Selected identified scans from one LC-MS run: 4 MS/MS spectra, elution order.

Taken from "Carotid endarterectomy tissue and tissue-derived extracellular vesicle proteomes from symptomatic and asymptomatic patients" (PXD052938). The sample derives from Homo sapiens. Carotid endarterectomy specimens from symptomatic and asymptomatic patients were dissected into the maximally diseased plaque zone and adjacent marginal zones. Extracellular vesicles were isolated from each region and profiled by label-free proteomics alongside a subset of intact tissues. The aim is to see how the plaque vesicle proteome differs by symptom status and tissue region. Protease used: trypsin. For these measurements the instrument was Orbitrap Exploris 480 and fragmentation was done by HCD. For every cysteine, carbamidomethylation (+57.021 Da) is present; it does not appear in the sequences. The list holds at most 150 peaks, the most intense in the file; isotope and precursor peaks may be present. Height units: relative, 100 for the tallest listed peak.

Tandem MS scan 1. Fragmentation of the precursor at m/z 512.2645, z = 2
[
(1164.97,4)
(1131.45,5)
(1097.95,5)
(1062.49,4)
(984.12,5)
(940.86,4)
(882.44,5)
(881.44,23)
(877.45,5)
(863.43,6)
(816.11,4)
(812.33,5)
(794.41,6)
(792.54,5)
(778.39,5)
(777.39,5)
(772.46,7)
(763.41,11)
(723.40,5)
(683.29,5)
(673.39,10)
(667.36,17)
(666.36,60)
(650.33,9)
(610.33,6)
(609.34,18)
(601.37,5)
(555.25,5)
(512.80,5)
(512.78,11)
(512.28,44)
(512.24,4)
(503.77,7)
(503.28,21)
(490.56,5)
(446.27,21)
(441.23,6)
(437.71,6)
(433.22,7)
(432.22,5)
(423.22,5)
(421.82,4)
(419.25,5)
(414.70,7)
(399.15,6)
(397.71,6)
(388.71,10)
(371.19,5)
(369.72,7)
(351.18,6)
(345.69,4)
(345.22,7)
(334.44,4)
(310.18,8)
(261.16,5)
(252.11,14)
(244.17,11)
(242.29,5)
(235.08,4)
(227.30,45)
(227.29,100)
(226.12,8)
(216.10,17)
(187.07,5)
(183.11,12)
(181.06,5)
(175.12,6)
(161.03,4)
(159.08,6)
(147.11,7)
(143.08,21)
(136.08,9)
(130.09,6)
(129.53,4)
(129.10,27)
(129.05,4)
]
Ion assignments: 175.12 = y1 | 345.22 = y3 | 446.27 = y4 | 609.34 = y5 | 666.36 = y6 | 794.41 = y7 | 397.71 = y7++ | 881.44 = y8 | 441.23 = y8++ | 143.08 = b2 | 777.39 = y7-NH3 | 388.71 = y7-H2O++ | 863.43 = y8-H2O | 432.22 = y8-H2O++ | 136.08 = Y immonium | 610.33 = y5 isotope | 667.36 = y6 isotope | 778.39 = y7-NH3 isotope | 882.44 = y8 isotope
Assignment: AASQGYTVAR (99%)
Mass error: -0.1 ppm
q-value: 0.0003
From protein: Protein sel-1 homolog 1 (SEL1L, Q9UBV2)
Protein's organism: Homo sapiens
Looks chimeric with: EGVHGGLINK/2 at m/z 512.28, with 147.11 = y1 | 187.07 = b2 | 261.16 = y2 | 601.37 = y6 | 650.33 = b7 | 763.41 = b8 | 877.45 = b9

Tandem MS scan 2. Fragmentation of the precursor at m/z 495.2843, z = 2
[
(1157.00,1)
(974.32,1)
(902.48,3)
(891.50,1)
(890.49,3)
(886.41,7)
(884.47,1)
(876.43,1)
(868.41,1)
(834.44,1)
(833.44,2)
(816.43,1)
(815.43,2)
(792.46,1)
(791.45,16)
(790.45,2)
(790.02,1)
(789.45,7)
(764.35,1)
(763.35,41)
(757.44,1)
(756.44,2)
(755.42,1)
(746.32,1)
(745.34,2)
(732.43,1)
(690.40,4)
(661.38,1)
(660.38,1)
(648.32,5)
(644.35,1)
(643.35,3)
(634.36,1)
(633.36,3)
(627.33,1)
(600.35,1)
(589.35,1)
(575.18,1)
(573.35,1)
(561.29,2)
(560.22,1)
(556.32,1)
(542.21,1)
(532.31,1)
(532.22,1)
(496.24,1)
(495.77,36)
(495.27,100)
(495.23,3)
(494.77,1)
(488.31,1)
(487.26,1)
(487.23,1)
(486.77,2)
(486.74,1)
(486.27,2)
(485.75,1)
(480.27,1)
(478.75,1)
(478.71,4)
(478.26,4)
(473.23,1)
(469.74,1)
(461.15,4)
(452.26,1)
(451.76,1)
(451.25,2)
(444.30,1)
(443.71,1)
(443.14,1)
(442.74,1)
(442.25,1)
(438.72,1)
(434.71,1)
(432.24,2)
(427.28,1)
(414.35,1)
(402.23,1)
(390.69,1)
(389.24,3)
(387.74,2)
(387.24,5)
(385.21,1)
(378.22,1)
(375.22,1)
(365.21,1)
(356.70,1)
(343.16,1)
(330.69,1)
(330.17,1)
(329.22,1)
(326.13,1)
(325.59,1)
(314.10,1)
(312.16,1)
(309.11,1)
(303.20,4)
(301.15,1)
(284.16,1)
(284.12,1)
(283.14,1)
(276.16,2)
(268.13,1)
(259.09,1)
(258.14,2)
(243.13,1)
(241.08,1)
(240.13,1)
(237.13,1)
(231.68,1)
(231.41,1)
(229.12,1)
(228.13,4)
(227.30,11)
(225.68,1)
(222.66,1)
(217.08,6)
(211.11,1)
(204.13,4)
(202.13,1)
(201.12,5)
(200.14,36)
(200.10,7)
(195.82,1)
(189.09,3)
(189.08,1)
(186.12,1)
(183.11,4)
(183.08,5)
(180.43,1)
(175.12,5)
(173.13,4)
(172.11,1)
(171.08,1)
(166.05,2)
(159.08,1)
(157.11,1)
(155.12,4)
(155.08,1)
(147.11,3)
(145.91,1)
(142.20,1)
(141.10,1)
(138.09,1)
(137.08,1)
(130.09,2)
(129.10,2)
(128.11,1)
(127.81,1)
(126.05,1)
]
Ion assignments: 147.11 = y1 | 303.20 = y3 | 532.31 = y5 | 633.36 = y6 | 732.43 = y7 | 789.45 = y8 | 890.49 = y9 | 201.12 = b2 | 258.14 = b3 | 129.10 = y1-H2O | 130.09 = y1-NH3 | 183.11 = b2-H2O | 240.13 = b3-H2O | 173.13 = a2 | 486.77 = prec-NH3++ | 202.13 = b2 isotope | 634.36 = y6 isotope | 790.45 = y8 isotope | 891.50 = y9 isotope
Assignment: VTGVTTQGVK (90%)
Mass error: -1.3 ppm
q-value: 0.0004
From protein: Coagulation factor VIII (F8, P00451)
Protein's organism: Homo sapiens
Looks chimeric with: NIDSEEVGK/2 at m/z 495.74, with 204.13 = y2 | 228.13 = b2 | 343.16 = b3 | 432.24 = y4 | 561.29 = y5 | 648.32 = y6 | 763.35 = y7 | 876.43 = y8

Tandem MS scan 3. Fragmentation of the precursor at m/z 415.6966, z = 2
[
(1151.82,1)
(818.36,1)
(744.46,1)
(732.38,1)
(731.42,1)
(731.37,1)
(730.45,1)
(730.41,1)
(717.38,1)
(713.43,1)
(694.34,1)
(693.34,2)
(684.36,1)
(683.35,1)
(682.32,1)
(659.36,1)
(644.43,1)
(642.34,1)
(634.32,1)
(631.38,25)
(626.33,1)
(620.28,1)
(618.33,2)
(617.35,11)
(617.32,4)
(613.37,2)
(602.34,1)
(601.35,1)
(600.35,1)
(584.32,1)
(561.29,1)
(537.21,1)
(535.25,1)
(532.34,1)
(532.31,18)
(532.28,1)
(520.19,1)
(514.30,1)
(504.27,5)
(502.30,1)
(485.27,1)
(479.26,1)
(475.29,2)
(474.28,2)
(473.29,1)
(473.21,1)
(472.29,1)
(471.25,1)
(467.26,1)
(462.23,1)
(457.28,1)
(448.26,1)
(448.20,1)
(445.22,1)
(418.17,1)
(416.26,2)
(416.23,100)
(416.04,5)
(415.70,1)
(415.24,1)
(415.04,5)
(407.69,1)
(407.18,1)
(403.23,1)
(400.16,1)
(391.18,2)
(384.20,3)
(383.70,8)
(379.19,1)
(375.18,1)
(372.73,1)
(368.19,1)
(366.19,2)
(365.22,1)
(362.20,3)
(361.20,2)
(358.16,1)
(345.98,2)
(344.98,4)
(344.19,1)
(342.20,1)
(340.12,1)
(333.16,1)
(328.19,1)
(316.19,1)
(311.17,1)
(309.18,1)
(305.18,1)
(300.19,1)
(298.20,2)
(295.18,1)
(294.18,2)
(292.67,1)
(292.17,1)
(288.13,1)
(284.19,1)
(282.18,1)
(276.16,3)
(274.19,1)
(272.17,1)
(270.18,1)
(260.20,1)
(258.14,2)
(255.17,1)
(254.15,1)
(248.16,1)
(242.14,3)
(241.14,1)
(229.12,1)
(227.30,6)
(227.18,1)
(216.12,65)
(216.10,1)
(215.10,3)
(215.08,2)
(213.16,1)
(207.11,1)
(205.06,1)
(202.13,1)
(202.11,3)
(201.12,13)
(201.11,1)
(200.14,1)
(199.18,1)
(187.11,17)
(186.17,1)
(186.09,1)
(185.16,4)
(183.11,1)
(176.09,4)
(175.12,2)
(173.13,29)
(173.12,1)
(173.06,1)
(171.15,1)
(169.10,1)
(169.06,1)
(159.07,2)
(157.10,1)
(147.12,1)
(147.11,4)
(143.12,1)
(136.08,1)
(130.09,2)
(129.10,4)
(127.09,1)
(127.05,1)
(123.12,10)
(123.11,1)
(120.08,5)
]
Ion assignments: 147.11 = y1 | 294.18 = y2 | 365.22 = y3 | 479.26 = y4 | 626.33 = y5 | 683.35 = y6 | 205.06 = b2 | 537.21 = b5 | 129.10 = y1-H2O | 130.09 = y1-NH3 | 462.23 = y4-NH3 | 288.13 = b3-CH4SO | 473.21 = b5-CH4SO | 520.19 = b5-NH3 | 620.28 = b6-CH4SO | 383.70 = prec-CH4SO++ | 407.18 = prec-NH3++ | 415.70 = prec++ | 120.08 = F immonium | 295.18 = y2 isotope | 384.20 = prec-CH4SO++ isotope | 407.69 = prec-NH3++ isotope | 684.36 = y6 isotope
Assignment: M[Oxidation]GFNAFK (90%)
Mass error: -0.7 ppm
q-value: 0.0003
From protein: Grancalcin (GCA, P28676)
Protein's organism: Homo sapiens
Looks chimeric with: SLVGLGGTK/2 at m/z 416.25, with 201.12 = b2 | 248.16 = y2 | 300.19 = b3 | 305.18 = y3 | 362.20 = y4 | 475.29 = y5 | 532.31 = y6 | 631.38 = y7 | 744.46 = y8

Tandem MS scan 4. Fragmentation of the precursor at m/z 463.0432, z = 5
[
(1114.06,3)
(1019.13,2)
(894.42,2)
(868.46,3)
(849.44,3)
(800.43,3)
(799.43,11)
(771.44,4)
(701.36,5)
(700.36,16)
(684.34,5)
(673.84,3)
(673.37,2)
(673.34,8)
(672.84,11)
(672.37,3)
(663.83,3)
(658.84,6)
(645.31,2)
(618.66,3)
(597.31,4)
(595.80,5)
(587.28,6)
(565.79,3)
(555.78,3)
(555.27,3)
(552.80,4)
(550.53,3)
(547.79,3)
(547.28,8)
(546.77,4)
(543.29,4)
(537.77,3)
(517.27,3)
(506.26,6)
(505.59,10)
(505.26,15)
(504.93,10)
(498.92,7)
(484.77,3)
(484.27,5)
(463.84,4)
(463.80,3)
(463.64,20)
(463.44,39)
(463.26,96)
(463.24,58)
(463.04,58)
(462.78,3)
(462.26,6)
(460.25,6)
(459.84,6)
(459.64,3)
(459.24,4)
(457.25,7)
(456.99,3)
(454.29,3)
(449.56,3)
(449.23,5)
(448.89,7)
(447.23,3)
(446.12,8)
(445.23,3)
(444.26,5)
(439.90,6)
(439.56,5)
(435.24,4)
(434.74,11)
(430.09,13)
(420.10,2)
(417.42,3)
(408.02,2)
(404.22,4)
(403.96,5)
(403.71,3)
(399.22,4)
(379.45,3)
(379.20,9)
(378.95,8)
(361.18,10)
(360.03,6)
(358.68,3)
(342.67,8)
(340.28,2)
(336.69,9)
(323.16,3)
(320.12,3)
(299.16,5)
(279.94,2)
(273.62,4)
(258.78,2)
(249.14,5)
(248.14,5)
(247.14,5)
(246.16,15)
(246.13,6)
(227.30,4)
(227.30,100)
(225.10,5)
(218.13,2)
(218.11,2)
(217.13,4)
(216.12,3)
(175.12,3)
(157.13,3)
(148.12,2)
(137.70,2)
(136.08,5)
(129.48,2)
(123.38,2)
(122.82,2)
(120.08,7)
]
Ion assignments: 175.12 = y1 | 246.16 = y2 | 361.18 = y3 | 460.25 = y4 | 597.31 = y5 | 299.16 = y5++ | 684.34 = y6 | 342.67 = y6++ | 399.22 = y7++ | 868.46 = y8 | 434.74 = y8++ | 484.27 = y9++ | 552.80 = y10++ | 459.24 = y13+++ | 504.93 = y14+++ | 417.42 = y19^5 | 587.28 = b5 | 700.36 = b6 | 799.43 = b7 | 555.78 = b10++ | 672.84 = b12++ | 448.89 = b12+++ | 543.29 = b15+++ | 546.77 = b10-H2O++ | 663.83 = b12-H2O++ | 849.44 = b16-NH3++ | 672.37 = a6 | 771.44 = a7 | 459.64 = prec-NH3^5 | 463.04 = prec^5 | 435.24 = y8++ isotope | 449.23 = b12+++ isotope | 449.56 = b12+++ 2nd isotope | 459.84 = prec-NH3^5 isotope | 463.24 = prec^5 isotope | 463.44 = prec^5 2nd isotope | 463.64 = prec^5 3rd isotope | 484.77 = y9++ isotope | 505.26 = y14+++ isotope | 505.59 = y14+++ 2nd isotope | 673.34 = b12++ isotope | 673.37 = a6 isotope | 673.84 = b12++ 2nd isotope | 701.36 = b6 isotope | 800.43 = b7 isotope
Assignment: LDRDSLVHSSPHVALSHVDAR (99%)
Mass error: -1.4 ppm
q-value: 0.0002
From protein: Prostaglandin F2 receptor negative regulator (PTGFRN, Q9P2B2)
Protein's organism: Homo sapiens